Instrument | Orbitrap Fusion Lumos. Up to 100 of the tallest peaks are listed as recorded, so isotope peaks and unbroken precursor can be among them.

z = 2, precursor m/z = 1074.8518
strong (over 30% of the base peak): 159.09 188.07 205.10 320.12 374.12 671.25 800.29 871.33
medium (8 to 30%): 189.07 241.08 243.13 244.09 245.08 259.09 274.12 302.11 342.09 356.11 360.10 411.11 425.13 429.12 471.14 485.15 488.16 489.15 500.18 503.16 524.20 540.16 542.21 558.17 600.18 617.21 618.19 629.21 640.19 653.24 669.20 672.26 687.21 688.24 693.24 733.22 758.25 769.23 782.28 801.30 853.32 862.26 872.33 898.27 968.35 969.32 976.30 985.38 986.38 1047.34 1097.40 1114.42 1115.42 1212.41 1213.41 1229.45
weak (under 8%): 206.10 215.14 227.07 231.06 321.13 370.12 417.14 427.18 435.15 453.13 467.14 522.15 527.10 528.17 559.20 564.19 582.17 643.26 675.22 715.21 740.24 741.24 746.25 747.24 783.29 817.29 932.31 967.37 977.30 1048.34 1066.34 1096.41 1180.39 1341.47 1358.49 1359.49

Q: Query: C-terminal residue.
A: Residue: tryptophan (W).

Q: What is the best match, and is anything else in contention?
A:
* LES[Phospho]DDEEANEDEEEDDW - firm

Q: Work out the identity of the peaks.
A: Imm-W 159.09, y1 205.10, y1 isotope 206.10, a2 215.14, int. DE-H2O 227.07, int. DD 231.06, int. EE-H2O 241.08, b2 243.13, int. NE 244.09, int. DE 245.08, int. EE 259.09, y2-H2O 302.11, y2 320.12, y2 isotope 321.13, int. DDE-H2O 342.09, int. DEE-H2O 356.11, int. DDE 360.10, int. DEE 374.12, y3-H2O 417.14, b4-H3PO4 427.18, y3 435.15, int. NEDE 488.16, int. DDEE 489.15, int. EDEE 503.16, int. ES[Phospho]DD 527.10, b5-H3PO4 542.21, y4 564.19, b5 640.19, b6-H3PO4 671.25, b6-H3PO4 isotope 672.26, y5-H2O 675.22, y5 693.24, a6 741.24, b6 769.23, b7-H3PO4 800.29, b7-H3PO4 isotope 801.30, b8-H3PO4 871.33, b8-H3PO4 isotope 872.33, b7 898.27, b8 969.32, b9-H3PO4 985.38, b9-H3PO4 isotope 986.38, y8 1066.34, b10-H3PO4 1114.42, b10-H3PO4 isotope 1115.42, y9 1180.39, b11-H3PO4 1229.45, b12-H3PO4 1358.49, b12-H3PO4 isotope 1359.49

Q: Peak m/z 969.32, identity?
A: Peak at m/z 969.32, assigned b8: the first 8 residues (LESDDEEA), charge 1+.